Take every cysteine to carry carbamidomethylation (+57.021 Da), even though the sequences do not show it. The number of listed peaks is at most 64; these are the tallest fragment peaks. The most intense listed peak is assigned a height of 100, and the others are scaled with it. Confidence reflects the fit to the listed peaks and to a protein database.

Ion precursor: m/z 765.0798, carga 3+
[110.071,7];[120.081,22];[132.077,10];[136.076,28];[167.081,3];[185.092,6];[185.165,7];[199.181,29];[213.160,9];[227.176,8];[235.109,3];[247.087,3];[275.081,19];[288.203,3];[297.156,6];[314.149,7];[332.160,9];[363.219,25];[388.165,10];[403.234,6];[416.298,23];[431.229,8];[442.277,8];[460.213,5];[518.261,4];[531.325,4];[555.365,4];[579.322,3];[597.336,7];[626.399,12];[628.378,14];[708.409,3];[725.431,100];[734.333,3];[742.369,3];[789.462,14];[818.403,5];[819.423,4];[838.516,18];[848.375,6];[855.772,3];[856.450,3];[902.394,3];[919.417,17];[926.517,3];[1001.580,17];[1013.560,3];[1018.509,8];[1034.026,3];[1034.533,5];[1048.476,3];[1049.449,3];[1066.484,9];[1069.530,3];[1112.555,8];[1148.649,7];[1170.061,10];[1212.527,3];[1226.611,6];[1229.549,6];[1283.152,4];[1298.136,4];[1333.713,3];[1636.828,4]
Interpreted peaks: y3 = 416.298; y4 = 531.325; y5 = 628.378; y6 = 725.431; y6(2+) = 363.219; y7 = 838.516; y8 = 1001.580; y9 = 1148.649; y14 = 1636.828; y18(2+) = 1034.026; b2 = 227.176; y6-NH3 = 708.409; a2 = 199.181; int PS-H2O = 167.081; int PS = 185.092; int SF = 235.109; int PSF-H2O = 314.149; int PSF = 332.160; int PSFV = 431.229; int PSFVS = 518.261; int PPDLR = 579.322; imm F = 120.081; imm Y = 136.076; y18(2+) iso1 = 1034.533
First choice: LLPSFVSSENAFYLPPDLRK
Probability: 0.99
Modified residues: none
Formula: C108H165N25O30
Calculated mass: 2292.2154 Da
Precursor error: +0.9 ppm
Bond coverage: 9 of 19
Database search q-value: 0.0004
Protein match: Collagen alpha-3(VI) chain (Col6a3, E9PWQ3)
Taxon: Mus musculus
Neutral mass: 2292.218 Da
Probably mixed in: NCIVLIDSTPYRQWYESHYALPLGR (4+, m/z 763.63): b2 = 275.081; b3 = 388.165; y4 = 442.277; y5 = 555.365; y6 = 626.399; y7 = 789.462; y8 = 926.517; y9 = 1013.560

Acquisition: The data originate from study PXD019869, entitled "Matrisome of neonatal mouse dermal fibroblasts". Sample origin: Mus musculus. Sample details: material: extracellular matrix deposited by neonatal dermal fibroblasts; genotype: Spag17 heterozygous; extract: decellularized matrix, urea solubilized, deglycosylated, Lys-C/trypsin digest. The digest was prepared with trypsin. Source instrument: LTQ Orbitrap Velos.